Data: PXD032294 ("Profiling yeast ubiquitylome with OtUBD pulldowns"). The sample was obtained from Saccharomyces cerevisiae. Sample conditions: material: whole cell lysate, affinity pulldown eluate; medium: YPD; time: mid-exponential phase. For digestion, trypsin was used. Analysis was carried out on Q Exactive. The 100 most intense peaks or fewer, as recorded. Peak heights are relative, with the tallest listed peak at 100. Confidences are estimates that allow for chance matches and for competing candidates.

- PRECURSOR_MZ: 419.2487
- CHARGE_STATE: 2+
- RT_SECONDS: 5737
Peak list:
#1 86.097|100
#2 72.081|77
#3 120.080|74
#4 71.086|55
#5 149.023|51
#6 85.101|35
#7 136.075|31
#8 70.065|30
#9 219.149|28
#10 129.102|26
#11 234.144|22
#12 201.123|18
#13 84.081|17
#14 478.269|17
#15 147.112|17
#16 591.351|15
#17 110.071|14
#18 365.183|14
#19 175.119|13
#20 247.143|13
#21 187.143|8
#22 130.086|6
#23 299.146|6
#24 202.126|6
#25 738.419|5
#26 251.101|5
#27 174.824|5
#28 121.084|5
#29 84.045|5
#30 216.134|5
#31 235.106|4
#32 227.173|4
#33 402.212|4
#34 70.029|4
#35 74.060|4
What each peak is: 147.112 [y1+]; 234.144 [y2+]; 365.183 [y3+]; 478.269 [y4+]; 591.351 [y5+]; 738.419 [y6+]; 247.143 [b2+]; 129.102 [y1-H2O+]; 130.086 [y1-NH3+]; 216.134 [y2-H2O+]; 219.149 [a2+]; 227.173 [internal-II]; 72.081 [imm V]; 84.081 [imm K-NH3]; 86.097 [imm L/I]; 120.080 [imm F]; 121.084 [imm F iso1]
Leading candidate: VFIIMSK (99%)
Molecular formula: C40H68N8O9S; Backbone bonds with an ion: 6 of 6; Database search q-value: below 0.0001; Protein match: Nucleolar pre-ribosomal-associated protein 2 (URB2, P47108); Location: 923-929; Observed mass: 836.483 Da